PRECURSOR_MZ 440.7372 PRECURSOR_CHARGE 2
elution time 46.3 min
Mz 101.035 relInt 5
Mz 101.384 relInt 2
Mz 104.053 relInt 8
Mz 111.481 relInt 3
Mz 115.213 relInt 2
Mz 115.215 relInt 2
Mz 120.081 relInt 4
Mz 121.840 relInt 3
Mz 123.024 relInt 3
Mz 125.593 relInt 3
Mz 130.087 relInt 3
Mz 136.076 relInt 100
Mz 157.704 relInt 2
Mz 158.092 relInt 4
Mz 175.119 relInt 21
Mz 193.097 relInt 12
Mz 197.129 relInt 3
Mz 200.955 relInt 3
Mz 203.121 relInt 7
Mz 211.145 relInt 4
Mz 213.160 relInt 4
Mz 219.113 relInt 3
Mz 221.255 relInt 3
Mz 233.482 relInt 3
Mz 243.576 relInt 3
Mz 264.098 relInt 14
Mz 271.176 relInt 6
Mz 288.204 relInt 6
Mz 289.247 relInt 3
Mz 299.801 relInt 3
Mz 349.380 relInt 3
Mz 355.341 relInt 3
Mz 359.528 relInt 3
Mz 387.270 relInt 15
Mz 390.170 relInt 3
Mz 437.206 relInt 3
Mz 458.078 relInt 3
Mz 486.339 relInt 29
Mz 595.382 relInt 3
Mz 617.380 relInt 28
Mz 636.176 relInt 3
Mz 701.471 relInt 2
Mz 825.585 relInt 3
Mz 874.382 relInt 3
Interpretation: [+43.0058]-GYMVVLR
Probability correct: 0.99
Elemental formula: C39H65N11O10S
Calculated mass: 879.4637 Da
Mass error: -4.3 ppm
Protein: Cytochrome b-245 chaperone 1 (CYBC1, Q9BQA9)
Location: 123-129
Organism: Homo sapiens
Stretches of unproven order: none
Assignments:
101.035 b1
104.053 immonium M
136.076 immonium Y
158.092 y1-NH3
175.119 y1
213.160 int VL
264.098 b2
271.176 y2-NH3
288.204 y2
387.270 y3
486.339 y4
617.380 y5

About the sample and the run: The sample is from Homo sapiens. Proteins were proteolysed with trypsin. Fragmentation technique: HCD.